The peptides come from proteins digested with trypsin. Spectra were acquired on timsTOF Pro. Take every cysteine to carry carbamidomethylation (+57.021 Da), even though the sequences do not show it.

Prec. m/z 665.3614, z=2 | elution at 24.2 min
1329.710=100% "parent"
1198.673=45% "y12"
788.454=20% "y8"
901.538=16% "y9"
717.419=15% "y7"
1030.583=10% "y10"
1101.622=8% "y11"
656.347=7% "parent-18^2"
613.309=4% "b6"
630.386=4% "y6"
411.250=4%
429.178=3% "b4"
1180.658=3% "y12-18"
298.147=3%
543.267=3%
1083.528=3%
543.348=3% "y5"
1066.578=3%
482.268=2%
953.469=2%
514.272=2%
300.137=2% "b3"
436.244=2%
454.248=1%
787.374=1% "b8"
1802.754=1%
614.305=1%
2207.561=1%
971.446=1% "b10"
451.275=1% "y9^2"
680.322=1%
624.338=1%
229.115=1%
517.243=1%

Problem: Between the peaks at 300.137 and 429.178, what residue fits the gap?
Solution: gap=129.041; residue=glutamate (E); residue mass=129.043

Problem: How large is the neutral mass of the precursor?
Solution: First m/z − 1.00728, then × 2: 1328.708 Da.

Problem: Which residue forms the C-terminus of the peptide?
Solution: K, lysine.

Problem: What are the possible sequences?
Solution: MPAELASSPSIVK, near certain, 99%

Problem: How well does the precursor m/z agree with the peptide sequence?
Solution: The computed m/z is 665.3578; the error is therefore +5.5 ppm.

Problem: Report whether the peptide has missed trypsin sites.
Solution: None present.